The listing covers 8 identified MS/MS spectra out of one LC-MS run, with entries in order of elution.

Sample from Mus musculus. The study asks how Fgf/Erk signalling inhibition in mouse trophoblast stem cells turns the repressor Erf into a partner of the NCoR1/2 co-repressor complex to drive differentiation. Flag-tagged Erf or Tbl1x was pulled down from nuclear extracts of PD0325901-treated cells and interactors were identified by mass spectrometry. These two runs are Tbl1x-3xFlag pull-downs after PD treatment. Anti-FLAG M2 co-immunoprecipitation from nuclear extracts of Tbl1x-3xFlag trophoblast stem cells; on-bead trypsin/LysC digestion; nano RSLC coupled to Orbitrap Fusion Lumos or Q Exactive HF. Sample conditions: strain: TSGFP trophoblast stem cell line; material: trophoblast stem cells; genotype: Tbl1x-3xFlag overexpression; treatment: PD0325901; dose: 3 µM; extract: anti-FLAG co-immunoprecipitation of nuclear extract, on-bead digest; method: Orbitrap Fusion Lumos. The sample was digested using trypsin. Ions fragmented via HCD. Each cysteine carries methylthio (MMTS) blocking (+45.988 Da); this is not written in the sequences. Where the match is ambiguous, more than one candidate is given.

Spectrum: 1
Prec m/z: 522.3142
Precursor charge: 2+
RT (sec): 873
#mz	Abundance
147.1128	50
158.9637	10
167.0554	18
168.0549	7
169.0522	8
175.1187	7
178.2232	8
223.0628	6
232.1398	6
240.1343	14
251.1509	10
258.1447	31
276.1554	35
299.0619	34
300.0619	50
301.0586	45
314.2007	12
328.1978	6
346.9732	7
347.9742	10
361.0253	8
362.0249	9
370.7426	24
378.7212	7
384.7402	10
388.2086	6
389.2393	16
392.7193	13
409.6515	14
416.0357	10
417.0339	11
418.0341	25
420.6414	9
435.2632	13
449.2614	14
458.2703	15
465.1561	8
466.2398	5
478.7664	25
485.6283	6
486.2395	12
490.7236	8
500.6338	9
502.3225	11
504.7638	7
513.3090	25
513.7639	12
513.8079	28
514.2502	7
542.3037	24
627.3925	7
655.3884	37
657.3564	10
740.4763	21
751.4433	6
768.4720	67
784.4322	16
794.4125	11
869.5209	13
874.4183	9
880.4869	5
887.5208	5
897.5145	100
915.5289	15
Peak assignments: 147.11 is y1 +K, 276.16 is y2 +E, 389.24 is y3 +L, 502.32 is y4 +I, 887.52 is y7 +KQE, 542.30 is b4, 655.39 is b5 +I, 328.20 is b5(2+), 768.47 is b6 +L, 384.74 is b6(2+), 897.51 is b7 +E, 449.26 is b7(2+), 258.14 is y2-H2O, 751.44 is b6-NH3, 880.49 is b7-NH3, 627.39 is a5, 740.48 is a6, 869.52 is a7, 513.31 is parent-H2O(2+), 513.81 is parent-H2O(2+) 13C
Proposed peptides: {"RKQEILEK": 0.98}

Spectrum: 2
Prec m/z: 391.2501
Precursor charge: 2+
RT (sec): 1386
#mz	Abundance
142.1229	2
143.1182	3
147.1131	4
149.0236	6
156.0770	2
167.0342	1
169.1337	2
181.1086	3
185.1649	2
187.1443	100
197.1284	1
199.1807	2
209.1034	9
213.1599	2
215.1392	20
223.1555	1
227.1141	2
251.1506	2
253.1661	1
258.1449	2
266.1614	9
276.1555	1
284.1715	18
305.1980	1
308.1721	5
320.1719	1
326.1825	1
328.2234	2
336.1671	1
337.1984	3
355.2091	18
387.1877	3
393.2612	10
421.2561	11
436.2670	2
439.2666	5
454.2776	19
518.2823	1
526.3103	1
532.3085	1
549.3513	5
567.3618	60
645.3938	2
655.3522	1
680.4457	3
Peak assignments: 147.11 is y1 +K, 284.17 is y2 +H, 355.21 is y3 +A, 454.28 is y4 +V, 567.36 is y5 +I, 680.45 is y6 +I, 215.14 is b2 +TI, 328.22 is b3 +I, 266.16 is y2-H2O, 337.20 is y3-H2O, 436.27 is y4-H2O, 197.13 is b2-H2O, 187.14 is a2, 181.11 is AH-CO internal, 185.16 is IV-CO internal, 209.10 is AH internal, 213.16 is IV internal, 308.17 is VAH internal, 421.26 is IVAH internal
Proposed peptides: {"TIIVAHK": 0.99}

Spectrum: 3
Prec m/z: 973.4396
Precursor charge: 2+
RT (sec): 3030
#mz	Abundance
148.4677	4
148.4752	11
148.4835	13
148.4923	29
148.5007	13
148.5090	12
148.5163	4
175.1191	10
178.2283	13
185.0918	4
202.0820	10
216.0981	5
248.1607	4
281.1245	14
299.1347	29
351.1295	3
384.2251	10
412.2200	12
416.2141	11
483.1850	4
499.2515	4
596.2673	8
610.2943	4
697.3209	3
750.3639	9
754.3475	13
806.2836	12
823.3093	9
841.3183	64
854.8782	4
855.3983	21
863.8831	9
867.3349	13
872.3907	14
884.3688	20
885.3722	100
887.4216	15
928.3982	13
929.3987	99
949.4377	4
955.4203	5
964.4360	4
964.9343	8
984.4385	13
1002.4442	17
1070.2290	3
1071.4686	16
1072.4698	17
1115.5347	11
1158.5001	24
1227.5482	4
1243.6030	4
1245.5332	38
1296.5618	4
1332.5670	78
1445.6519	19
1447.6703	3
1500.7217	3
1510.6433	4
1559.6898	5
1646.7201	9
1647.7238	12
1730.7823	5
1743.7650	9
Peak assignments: 248.16 is y2 +TK, 750.36 is y7, 887.42 is y8 +H, 1002.44 is y9 +D, 1115.53 is y10 +L, 1243.60 is y11 +Q, 1500.72 is y14 +SGL, 1730.78 is y16 +DD, 216.10 is b2 +SQ, 1510.64 is b14, 984.44 is y9-H2O, 964.44 is parent-H2O(2+), 964.93 is parent-NH3(2+)
Proposed peptides: {"SQDDSGLQLDHGQESTTK": 0.90}
Probable second peptide in the scan: NSPSNLSSSSETGSGGGTYR/2 at m/z 972.93, with 175.12 is y1, 202.08 is b2, 299.13 is b3, 610.29 is y6, 754.35 is y8, 855.40 is y9, 1071.47 is y11, 1158.50 is y12, 1245.53 is y13, 1332.57 is y14, 1445.65 is y15, 1559.69 is y16, 1646.72 is y17

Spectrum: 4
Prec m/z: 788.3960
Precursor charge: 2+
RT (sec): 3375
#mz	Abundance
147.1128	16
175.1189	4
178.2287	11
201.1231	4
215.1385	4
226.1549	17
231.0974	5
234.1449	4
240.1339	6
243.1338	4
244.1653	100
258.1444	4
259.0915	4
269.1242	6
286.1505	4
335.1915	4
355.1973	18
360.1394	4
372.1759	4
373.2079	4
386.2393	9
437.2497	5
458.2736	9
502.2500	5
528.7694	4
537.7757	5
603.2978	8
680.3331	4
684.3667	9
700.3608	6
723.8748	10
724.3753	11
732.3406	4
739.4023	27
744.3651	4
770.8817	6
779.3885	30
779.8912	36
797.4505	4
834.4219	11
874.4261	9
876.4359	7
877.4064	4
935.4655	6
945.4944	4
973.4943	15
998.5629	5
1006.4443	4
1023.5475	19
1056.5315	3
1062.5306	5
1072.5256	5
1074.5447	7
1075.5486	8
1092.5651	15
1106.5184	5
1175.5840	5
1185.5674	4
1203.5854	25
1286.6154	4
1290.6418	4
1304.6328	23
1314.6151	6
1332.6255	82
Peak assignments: 147.11 is y1 +K, 244.17 is y2 +P, 373.21 is y3 +E, 502.25 is y4 +E, 603.30 is y5 +T, 876.44 is y8 +SSV, 1062.53 is y10 +SV, 1290.64 is y12 +EV, 723.87 is y13(2+) +R, 286.15 is b2 +ER, 700.36 is b6, 874.43 is b8 +SS, 973.49 is b9 +V, 1074.54 is b10 +T, 537.78 is b10(2+), 1203.59 is b11 +E, 1332.63 is b12 +E, 226.15 is y2-H2O, 355.20 is y3-H2O, 269.12 is b2-NH3, 1056.53 is b10-H2O, 528.77 is b10-H2O(2+), 1185.57 is b11-H2O, 1314.62 is b12-H2O, 945.49 is a9, 1175.58 is a11, 1304.63 is a12, 779.39 is parent-H2O(2+), 201.12 is VT internal, 231.10 is TE internal, 259.09 is EE internal, 360.14 is TEE internal, 724.38 is y13(2+) 13C, 779.89 is parent-H2O(2+) 13C, 1075.55 is b10 13C
Proposed peptides: {"EREVSVSSVTEEPK": 0.99}

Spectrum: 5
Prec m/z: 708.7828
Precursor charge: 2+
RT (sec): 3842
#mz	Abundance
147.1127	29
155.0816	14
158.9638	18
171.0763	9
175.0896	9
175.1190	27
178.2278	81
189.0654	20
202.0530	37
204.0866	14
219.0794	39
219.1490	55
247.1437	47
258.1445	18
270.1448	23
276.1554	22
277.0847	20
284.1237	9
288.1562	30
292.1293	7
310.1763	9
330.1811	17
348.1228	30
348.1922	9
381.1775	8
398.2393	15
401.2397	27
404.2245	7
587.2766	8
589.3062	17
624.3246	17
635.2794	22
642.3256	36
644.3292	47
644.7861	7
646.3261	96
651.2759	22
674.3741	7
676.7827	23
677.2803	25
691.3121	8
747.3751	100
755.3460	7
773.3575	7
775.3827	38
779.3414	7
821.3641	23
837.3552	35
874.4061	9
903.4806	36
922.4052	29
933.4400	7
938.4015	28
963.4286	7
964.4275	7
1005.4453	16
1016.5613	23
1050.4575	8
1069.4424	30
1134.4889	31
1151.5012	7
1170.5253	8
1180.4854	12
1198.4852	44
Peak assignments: 147.11 is y1 +K, 276.16 is y2 +E, 651.28 is y5 +NNM(+15.99), 837.36 is y6 +W, 938.40 is y7 +T, 1069.44 is y8 +M, 1198.49 is y9 +E, 219.08 is b2 +AM(+15.99), 348.12 is b3 +E, 258.14 is y2-H2O, 587.28 is y5-CH4SO, 773.36 is y6-CH4SO, 874.41 is y7-CH4SO, 1005.45 is y8-CH4SO, 1134.49 is y9-CH4SO, 1180.49 is y9-H2O, 155.08 is b2-CH4SO, 284.12 is b3-CH4SO, 676.78 is parent-CH4SO(2+), 677.28 is parent-CH4SO(2+) 13C
Proposed peptides: {"AM(+15.99)EMTWNNM(+15.99)EK": 0.85, "AM(+15.99)EM(+15.99)TWNNMEK": 0.15}
The doubt is over which residue is modified.
Probable second peptide in the scan: SSILIKPSESVEK/2 at m/z 708.90, with 288.16 is b3, 401.24 is b4, 775.38 is y7, 903.48 is y8, 1016.56 is y9

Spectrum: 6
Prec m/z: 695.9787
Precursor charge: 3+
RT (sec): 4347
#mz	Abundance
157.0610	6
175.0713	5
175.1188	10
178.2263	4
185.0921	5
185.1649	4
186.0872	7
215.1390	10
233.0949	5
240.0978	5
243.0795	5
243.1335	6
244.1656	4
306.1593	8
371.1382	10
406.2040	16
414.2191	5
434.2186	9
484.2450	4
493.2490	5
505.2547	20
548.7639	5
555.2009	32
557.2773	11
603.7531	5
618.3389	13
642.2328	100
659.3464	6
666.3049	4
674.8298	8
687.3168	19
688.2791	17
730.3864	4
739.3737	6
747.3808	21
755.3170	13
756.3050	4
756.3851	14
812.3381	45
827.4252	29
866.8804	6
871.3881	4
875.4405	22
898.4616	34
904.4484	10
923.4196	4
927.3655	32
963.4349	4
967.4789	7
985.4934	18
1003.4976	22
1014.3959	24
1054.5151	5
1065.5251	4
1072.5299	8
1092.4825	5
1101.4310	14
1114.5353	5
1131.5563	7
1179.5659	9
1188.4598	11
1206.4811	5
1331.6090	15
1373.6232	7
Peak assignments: 175.12 is y1 +R, 406.20 is y4 +GSS, 555.20 is y5 +C, 642.23 is y6 +S, 755.32 is y7 +L, 812.34 is y8 +G, 927.37 is y9 +D, 1014.40 is y10 +S, 1101.43 is y11 +S, 1188.46 is y12 +S, 756.39 is b7, 827.43 is b8 +A, 414.22 is b8(2+), 898.46 is b9 +A, 985.49 is b10 +S, 493.25 is b10(2+), 1072.53 is b11 +S, 1331.61 is b14 +SDG, 666.30 is b14(2+), 967.48 is b10-H2O, 484.25 is b10-H2O(2+), 1054.52 is b11-H2O, 157.06 is SS-H2O internal, 175.07 is SS internal, 185.09 is PS internal
Proposed peptides: {"KPSLNSEAASSSDGLSCGSSR": 0.99}

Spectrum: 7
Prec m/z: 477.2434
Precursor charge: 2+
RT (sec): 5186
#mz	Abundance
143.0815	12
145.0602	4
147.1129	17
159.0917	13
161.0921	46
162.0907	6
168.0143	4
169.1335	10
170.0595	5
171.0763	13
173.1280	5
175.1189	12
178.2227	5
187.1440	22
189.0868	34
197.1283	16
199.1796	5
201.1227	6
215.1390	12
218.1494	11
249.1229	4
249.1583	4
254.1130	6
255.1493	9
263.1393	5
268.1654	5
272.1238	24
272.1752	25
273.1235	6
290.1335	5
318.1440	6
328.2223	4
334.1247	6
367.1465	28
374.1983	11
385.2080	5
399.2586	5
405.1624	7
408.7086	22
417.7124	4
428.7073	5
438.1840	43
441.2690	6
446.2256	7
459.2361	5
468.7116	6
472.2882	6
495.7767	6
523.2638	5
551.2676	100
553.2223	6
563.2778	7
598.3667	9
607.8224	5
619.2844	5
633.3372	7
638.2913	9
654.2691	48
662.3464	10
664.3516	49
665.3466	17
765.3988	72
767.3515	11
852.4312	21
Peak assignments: 147.11 is y1 +K, 218.15 is y2 +A, 367.15 is y3 +C, 438.18 is y4 +A, 551.27 is y5 +L, 664.35 is y6 +I, 765.40 is y7 +T, 852.43 is y8 +S, 189.09 is b2 +TS, 290.13 is b3 +T, 201.12 is y2-NH3, 374.20 is y7-H2O(2+), 417.71 is y8-H2O(2+), 171.08 is b2-H2O, 272.12 is b3-H2O, 385.21 is b4-H2O, 161.09 is a2, 187.14 is TI-CO internal, 197.13 is TI-H2O internal, 215.14 is TI internal, 328.22 is TIL internal, 334.12 is LAC internal, 399.26 is TILA internal, 405.16 is LACA internal
Proposed peptides: {"TSTILACAK": 0.99}

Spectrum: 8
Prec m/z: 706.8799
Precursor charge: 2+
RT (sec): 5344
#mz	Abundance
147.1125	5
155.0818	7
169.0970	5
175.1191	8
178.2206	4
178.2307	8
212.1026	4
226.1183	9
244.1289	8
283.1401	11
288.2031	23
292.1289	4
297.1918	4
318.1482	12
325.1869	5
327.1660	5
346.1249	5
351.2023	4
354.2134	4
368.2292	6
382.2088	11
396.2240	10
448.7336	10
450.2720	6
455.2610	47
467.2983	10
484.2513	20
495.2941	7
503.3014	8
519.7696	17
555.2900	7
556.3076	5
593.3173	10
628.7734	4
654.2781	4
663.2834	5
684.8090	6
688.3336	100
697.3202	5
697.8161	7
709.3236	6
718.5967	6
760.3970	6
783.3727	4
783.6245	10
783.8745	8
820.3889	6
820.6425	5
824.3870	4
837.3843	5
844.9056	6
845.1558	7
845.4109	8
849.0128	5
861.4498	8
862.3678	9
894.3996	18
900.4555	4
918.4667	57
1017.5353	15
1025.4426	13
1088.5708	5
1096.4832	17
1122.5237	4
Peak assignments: 147.11 is y1 +K, 455.26 is y4 +PPN, 556.31 is y5 +T, 760.40 is y7 +GF, 861.45 is y8 +T, 918.47 is y9 +G, 1017.54 is y10 +V, 1088.57 is y11 +A, 593.32 is y12(2+) +P, 325.19 is b4, 396.22 is b5 +A, 495.29 is b6 +V, 244.13 is y2-NH3, 900.46 is y9-H2O, 297.19 is a4, 368.23 is a5, 467.30 is a6, 212.10 is GGP internal, 226.12 is GPA internal, 283.14 is GGPA internal
Proposed peptides: {"LGGPAVGTGFTPPNK": 0.99}